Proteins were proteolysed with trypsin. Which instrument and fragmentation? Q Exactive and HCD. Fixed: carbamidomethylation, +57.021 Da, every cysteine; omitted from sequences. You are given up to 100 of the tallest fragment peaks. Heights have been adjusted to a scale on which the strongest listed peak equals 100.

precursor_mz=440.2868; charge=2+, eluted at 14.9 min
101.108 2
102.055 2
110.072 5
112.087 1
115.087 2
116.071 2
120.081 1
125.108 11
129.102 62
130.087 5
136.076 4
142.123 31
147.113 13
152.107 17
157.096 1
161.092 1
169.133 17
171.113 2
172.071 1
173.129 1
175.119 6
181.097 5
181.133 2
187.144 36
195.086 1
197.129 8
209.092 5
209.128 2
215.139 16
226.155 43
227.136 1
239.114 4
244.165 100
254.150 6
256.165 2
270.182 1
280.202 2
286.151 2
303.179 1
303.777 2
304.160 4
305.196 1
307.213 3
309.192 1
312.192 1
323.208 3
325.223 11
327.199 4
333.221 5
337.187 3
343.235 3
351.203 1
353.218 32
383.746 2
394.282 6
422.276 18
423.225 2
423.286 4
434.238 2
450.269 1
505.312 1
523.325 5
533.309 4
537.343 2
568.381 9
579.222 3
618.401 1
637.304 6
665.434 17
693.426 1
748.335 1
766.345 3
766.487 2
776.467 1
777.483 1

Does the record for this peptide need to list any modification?
No, nothing to report.

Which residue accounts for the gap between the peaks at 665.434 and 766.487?
For a gap of 101.053, the match is threonine (T), with residue mass 101.048.

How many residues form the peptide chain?
Its length is 8 residues.

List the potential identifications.
LTPKPVPK 99%

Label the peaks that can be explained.
244.165 [y2], 129.102 [y1-H2O], 226.155 [y2-H2O], 187.144 [a2], 422.276 [b4-H2O], 665.434 [y6], 215.139 [b2], 147.113 [y1], 325.223 [y3-H2O], 568.381 [y5], 197.129 [b2-H2O], 333.221 [y6++], 130.087 [y1-NH3], 323.208 [int PKP], 343.235 [y3], 101.108 [imm K], 383.746 [y7++], 537.343 [b5], 766.487 [y7], 618.401 [b6-H2O], 312.192 [b3], 227.136 [y2-NH3]

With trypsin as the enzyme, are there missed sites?
No missed cleavages.